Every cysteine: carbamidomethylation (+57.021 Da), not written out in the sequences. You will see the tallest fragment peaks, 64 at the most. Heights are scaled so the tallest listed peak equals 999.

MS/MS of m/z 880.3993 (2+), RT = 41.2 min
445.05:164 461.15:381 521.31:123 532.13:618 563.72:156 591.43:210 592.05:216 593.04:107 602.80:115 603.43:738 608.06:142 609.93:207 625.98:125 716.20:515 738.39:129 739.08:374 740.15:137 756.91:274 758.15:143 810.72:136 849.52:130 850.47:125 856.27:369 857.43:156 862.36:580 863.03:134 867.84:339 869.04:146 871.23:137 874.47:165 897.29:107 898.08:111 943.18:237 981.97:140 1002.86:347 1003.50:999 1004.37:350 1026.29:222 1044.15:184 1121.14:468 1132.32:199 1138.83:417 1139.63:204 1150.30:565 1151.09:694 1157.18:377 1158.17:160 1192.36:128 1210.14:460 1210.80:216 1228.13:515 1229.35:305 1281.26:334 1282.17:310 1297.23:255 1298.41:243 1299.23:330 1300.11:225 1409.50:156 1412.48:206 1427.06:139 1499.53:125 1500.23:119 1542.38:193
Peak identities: b4-H2O = 445.05, y5 = 461.15, y6 = 532.13, b5-H2O = 592.05, b5-H2O 13C = 593.04, b5 = 609.93, y8 = 716.20, b6-H2O = 739.08, b6-H2O 13C = 740.15, b6 = 756.91, precursor-H2O++ = 871.23, b8 = 943.18, y11 = 1003.50, y11 13C = 1004.37, b9-H2O = 1026.29, b9 = 1044.15, y12-H2O = 1132.32, y12 = 1150.30, b10 = 1157.18, b10 13C = 1158.17, b11 = 1228.13, b12-H2O = 1281.26, b12-H2O 13C = 1282.17, y13 = 1297.23, y13 13C = 1298.41, b12 = 1299.23, b12 13C = 1300.11, b14-H2O = 1409.50, y14 = 1412.48, y15 = 1499.53, b15 = 1542.38
Peptide candidates: {"EMSDFFEGTLAAGADAK": 0.99}
Mods: none | Chemical formula: C76H114N18O28S | Precursor mass error: +4.0 ppm | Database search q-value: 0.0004 | From protein: Aspartyl/glutamyl-tRNA(Asn/Gln) amidotransferase subunit B (gatB, A0A2T5IMB8) | Taxon: Trichococcus patagoniensis | Measured neutral mass: 1758.784 Da | Order taken from the database: E1-M2, E7-G8, G13-D15, A16-K17

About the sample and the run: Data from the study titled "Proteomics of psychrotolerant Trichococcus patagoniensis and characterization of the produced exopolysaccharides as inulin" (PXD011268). The sample was sourced from Trichococcus patagoniensis. The sample: strain: DSM 18806T; material: cells; treatment: growth at 30 °C; extract: French press lysate, in-gel tryptic digest; fraction: gel slice b. enzyme=trypsin. Which instrument and fragmentation? LTQ Orbitrap and CID. Fragment masses are of low resolution, good to about 0.5 m/z.